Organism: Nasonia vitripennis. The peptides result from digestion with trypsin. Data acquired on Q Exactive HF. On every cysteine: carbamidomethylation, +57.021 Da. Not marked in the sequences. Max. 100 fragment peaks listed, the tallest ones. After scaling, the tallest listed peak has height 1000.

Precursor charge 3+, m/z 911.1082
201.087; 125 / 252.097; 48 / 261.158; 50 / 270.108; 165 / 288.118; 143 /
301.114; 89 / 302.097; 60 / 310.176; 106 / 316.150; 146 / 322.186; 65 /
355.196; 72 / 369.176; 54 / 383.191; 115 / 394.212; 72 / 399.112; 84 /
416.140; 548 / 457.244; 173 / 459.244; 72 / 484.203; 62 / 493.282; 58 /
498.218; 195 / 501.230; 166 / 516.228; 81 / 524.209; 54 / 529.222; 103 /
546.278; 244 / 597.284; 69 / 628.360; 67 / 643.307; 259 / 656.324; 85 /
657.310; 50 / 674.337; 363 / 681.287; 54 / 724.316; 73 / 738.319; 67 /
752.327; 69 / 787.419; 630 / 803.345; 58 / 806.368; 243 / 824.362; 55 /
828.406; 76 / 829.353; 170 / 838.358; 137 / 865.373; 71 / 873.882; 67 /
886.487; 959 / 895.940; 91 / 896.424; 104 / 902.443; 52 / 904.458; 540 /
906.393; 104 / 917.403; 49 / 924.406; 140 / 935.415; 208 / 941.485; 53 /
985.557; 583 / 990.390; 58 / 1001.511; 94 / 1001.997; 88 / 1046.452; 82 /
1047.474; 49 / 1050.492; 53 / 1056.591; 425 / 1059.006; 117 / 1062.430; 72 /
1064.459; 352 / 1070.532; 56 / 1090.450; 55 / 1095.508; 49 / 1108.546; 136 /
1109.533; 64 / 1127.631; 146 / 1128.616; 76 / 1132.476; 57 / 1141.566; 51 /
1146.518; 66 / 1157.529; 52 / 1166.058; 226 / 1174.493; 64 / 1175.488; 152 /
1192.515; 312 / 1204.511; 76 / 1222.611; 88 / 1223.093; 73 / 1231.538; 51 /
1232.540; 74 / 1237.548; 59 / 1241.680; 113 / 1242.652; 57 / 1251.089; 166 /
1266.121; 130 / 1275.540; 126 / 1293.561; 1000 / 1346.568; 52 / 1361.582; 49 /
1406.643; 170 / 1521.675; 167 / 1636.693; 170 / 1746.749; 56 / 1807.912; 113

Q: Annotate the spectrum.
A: 886.49 (y7) | 787.42 (y6) | 985.56 (y8) | 904.46 (y16^2) | 1056.59 (y9) | 674.34 (y5) | 546.28 (y4) | 1166.06 (y21^2) | 498.22 (b5-H2O) | 829.35 (b16-H2O^2) | 270.11 (b3-H2O) | 316.15 (int. SLD) | 1127.63 (y10) | 288.12 (b3) | 924.41 (b9) | 838.36 (b16^2) | 1108.55 (y20^2) | 1266.12 (y23^2) | 201.09 (b2) | 1059.01 (y19^2) | 383.19 (b4-H2O) | 1241.68 (y11) | 1807.91 (y16) | 906.39 (b9-H2O) | 1001.51 (y18^2) | 895.94 (y16-NH3^2) | 1222.61 (y22^2) | 656.32 (y5-H2O) | 516.23 (b5) | 1232.54 (b12) | 394.21 (y6^2) | 459.24 (y3) | 865.37 (b17-NH3^2) | 597.28 (b6-H2O) | 873.88 (b17^2) | 322.19 (y2) | 493.28 (y8^2) | 1746.75 (b17) | 681.29 (int. PPNEEN) | 1050.49 (y19-NH3^2) | 1157.53 (y21-NH3^2) | 657.31 (y5-NH3) | 1361.58 (b13)

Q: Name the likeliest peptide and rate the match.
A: {"EASLDVDGHPPNEENAAVVIQSHFR": 0.99}
Likely interfering peptide: NADDITQEEYGEFYK [z=2] - 301.11 (b3) | 310.18 (y2) | 416.14 (b4) | 457.24 (y3) | 529.22 (b5) | 643.31 (y5) | 806.37 (y6) | 935.42 (y7) | 1064.46 (y8) | 1192.52 (y9) | 1293.56 (y10) | 1406.64 (y11) | 1521.68 (y12) | 1636.69 (y13)